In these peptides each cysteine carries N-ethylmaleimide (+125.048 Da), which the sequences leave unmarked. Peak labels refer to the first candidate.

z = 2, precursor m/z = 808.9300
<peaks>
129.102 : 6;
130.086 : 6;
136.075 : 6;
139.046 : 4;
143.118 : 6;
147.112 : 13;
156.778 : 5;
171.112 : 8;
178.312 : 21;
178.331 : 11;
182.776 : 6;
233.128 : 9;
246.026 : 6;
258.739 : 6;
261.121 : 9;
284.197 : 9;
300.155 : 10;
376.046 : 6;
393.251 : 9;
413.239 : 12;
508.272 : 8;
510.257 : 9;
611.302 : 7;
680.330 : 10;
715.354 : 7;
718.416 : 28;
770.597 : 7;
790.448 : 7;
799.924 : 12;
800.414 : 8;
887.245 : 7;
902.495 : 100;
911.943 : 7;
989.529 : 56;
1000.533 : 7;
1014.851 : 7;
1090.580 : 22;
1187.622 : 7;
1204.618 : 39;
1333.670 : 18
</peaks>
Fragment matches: y1 = 147.112, y3 = 393.251, y4 = 508.272, y6 = 718.416, y8 = 902.495, y9 = 989.529, y10 = 1090.580, y11 = 1204.618, y12 = 1333.670, b2 = 171.112, b3 = 284.197, b4 = 413.239, b7 = 715.354, y1-H2O = 129.102, y1-NH3 = 130.086, b5-NH3 = 510.257, b6-NH3 = 611.302, a2 = 143.118, precursor-H2O^2 = 799.924, precursor-NH3^2 = 800.414, GLE internal = 300.155
Ranked matches:
1. IGLENTSPSPIDFVK (confidence 0.99)
Modifications: none
Chemical formula: C73H117N17O24
Cleavages seen: 10 of 14
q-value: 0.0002
Precursor neutral mass: 1615.845 Da
Stretches of unproven order: I1-G2, P8-S9, P10-I11, F13-V14

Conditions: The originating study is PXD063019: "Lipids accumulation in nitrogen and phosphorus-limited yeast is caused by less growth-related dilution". Species in the dataset: Yarrowia lipolytica and Rhodotorula toruloides. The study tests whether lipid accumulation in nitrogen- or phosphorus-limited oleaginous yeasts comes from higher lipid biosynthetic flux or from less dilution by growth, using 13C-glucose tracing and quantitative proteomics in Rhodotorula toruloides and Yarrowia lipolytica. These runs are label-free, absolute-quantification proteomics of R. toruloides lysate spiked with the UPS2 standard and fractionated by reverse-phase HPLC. Experimental condition: strain: IFO0880; material: cells; method: label-free data-dependent acquisition, Orbitrap Fusion Lumos. Enzymatic digestion was performed using trypsin. Ions fragmented via HCD.